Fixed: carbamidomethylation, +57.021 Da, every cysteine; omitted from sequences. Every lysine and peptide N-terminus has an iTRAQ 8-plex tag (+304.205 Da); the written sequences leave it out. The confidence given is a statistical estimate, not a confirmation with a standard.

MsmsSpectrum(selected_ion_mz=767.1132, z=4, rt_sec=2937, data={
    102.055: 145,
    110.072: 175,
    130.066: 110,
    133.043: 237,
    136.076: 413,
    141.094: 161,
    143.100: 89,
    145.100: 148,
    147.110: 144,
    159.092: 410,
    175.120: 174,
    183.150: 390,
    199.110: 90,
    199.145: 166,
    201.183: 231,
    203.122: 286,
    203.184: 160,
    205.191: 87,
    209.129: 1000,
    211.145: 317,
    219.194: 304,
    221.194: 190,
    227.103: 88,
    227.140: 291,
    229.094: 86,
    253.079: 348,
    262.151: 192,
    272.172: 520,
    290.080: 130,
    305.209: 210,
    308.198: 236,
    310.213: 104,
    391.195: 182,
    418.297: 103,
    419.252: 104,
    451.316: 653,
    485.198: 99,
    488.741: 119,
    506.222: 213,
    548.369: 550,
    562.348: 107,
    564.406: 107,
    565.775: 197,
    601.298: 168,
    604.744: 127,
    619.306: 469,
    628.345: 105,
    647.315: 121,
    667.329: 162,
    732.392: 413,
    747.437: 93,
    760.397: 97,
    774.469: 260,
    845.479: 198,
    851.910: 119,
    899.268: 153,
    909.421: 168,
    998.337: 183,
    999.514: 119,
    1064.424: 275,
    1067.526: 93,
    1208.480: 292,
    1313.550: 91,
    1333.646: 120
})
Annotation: 175.120: y(1), 262.151: y(2), 391.195: y(3), 506.222: y(4), 619.306: y(5), 732.392: y(6), 845.479: y(7), 562.348: b(3), 1333.646: b(9), 667.329: b(9)(2+), 851.910: b(14)(2+), 909.421: b(15)(2+), 601.298: y(5)-H2O, 485.198: internal-PSGGAD, 102.055: Imm-E, 110.072: Imm-H, 133.043: Imm-C(cam), 159.092: Imm-W
Proposed sequence: SGLFGWDHEPSGGADENCLILDESR (near certain)
Chemical formula: C124[13C]7H197N36[15N]O46S
Theoretical neutral mass: 3064.4139 Da
Mass error: +3.2 ppm
Bonds covered: 11 of 24
From protein: C-type lectin 4 (C7M84_010518, A0A3R7SQW2)
Protein's organism: Penaeus vannamei
Residues the ladder does not order: S1-L3, F4-E9, P10-A14, E16-C18

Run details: Sample origin: Penaeus vannamei. Experimental condition: material: hepatopancreas; treatment: white spot syndrome virus infection; time: 12 h post infection. Peptides were generated by digestion with trypsin. Acquired on Q Exactive HF.